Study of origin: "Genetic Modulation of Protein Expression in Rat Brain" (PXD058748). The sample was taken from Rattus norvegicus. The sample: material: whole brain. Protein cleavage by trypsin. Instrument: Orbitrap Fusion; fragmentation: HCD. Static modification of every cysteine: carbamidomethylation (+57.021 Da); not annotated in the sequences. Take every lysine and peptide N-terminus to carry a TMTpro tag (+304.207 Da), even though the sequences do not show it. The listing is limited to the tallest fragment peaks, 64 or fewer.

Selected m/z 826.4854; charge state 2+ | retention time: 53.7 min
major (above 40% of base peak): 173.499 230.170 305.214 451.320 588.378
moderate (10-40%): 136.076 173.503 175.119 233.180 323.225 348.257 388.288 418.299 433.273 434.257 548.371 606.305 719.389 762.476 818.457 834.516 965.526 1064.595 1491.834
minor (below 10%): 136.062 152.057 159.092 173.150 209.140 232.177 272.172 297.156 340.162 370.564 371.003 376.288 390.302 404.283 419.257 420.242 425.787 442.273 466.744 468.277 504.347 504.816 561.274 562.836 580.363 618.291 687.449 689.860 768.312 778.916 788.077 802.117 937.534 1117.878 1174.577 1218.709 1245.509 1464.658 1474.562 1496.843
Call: EGDIVFVHK
Match probability: 99%
Monoisotopic mass: 1650.9590 Da
Mass error: -1.7 ppm
Matched intensity: 31%
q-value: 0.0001
Precursor neutral mass: 1650.956 Da
Identified fragments: 305.214 = intact tag; 434.257 = b1; 451.320 = y1; 588.378 = y2; 606.305 = b3; 687.449 = y3; 719.389 = b4; 818.457 = b5; 834.516 = y4; 937.534 = a6; 965.526 = b6; 1064.595 = b7; 1218.709 = y8